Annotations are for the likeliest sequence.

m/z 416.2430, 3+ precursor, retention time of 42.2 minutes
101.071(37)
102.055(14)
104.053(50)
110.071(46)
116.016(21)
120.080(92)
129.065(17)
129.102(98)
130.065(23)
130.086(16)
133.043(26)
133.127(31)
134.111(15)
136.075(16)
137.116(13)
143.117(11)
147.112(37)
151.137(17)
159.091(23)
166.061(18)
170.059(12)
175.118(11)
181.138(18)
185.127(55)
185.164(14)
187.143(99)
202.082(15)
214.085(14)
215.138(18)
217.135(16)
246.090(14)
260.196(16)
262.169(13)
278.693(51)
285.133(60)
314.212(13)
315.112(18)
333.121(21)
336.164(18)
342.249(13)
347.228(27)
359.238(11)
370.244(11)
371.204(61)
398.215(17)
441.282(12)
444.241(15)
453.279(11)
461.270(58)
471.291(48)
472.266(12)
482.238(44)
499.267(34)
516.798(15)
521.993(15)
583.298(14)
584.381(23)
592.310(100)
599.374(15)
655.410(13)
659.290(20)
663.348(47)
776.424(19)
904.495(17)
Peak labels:
147.112	y1
260.196	y2
347.228	y3
461.270	y4
592.310	y5
663.348	y6
776.424	y7
904.495	y8
516.798	y9++
215.138	b2
471.291	b4
655.410	b6
129.102	y1-H2O
130.086	y1-NH3
444.241	y4-NH3
453.279	b4-H2O
187.143	a2
315.112	int(MNS-H2O)
333.121	int(MNS)
370.244	int(LKQ)
441.282	int(KQLA)
101.071	immonium Q
104.053	immonium M
Possible peptides: {"TLKQLAMNSIK": "confident"}
Mods: none
Molecular formula: C54H99N15O16S
Monoisotopic mass: 1245.7115 Da
Matched intensity: 45%
Bonds covered: 9 of 10
Protein match: Adenosine deaminase 2 (ADA2, Q9NZK5)
Location: 471-481
Precursor neutral mass: 1245.707 Da
Residues the ladder does not order: T1-L2

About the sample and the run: Species: Homo sapiens. Experimental condition: extract: whole proteome; method: triplex SILAC (light/medium/heavy), basic reversed-phase fractionation, Q Exactive; silac mix: light lenalidomide 1 uM, medium lenalidomide 10 uM, heavy DMSO; fraction: 13. The proteins were cleaved with trypsin. Fragmentation was carried out by HCD.